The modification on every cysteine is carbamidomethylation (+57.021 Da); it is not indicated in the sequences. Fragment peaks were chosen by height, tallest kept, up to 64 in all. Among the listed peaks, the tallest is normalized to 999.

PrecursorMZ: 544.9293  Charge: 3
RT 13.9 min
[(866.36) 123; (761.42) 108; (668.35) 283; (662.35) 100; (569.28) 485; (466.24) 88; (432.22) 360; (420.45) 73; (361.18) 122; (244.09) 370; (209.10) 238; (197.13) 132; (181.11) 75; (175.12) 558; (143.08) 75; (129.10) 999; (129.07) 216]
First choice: GADLHAGDEVVHAGER
Certainty: 99%
Other contenders: none found
Modified residues: none
Formula: C67H105N23O25
Matched intensity: 64%
Bonds covered: 8 of 15
Explained peaks: 129.07 (b2) | 175.12 (y1) | 181.11 (int HA-CO) | 209.10 (int HA) | 244.09 (b3) | 361.18 (y3) | 432.22 (y4) | 569.28 (y5) | 668.35 (y6) | 866.36 (b9)

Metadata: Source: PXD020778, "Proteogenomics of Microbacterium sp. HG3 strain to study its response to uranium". Source organism: Microbacterium sp. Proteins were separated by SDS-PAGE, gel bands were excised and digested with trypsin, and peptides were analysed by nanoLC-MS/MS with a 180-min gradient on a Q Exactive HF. Conditions of this sample: strain: HG3. The protein sample was treated with trypsin for digestion. Instrument | Q Exactive HF.